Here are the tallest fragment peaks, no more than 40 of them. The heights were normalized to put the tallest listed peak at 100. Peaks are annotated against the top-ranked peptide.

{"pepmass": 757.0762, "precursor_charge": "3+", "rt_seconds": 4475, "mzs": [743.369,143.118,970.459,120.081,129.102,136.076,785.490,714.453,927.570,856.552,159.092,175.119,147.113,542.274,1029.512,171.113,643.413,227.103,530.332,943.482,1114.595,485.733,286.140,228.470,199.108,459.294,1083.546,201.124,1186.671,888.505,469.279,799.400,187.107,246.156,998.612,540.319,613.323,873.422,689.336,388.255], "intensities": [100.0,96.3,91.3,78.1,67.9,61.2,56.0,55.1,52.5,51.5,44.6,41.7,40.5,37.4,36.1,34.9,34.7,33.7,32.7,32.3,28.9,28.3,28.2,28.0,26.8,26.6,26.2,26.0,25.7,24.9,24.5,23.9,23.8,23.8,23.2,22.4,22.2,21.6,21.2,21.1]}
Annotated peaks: y1 +K at 147.113 | y4 +AAV at 388.255 | y5 +A at 459.294 | y6 +A at 530.332 | y7 +L at 643.413 | y8 +A at 714.453 | y9 +A at 785.490 | y11 +AA at 927.570 | y12 +A at 998.612 | y14 +ST at 1186.671 | b5 at 613.323 | b7 +GE at 799.400 | b9 +GN at 970.459 | b9^2+ at 485.733 | b10 +L at 1083.546 | b10^2+ at 542.274 | y1-H2O at 129.102 | a2 at 201.124 | int(DIG) at 286.140
Sequence: VERDIGEGNLSTAAAAALAAAAVK
Est. probability: 0.99
Modifications: none; Elemental formula: C96H165N29O34; Bond coverage: 13 of 23; Stretches of unproven order: V1-I5, G6-E7, G8-N9, S11-T12, A21-V23

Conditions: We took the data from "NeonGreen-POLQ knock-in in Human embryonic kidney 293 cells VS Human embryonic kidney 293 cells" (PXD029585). Species of origin: Homo sapiens. enzyme=trypsin. Instrument: Orbitrap Exploris 480; fragmentation: HCD.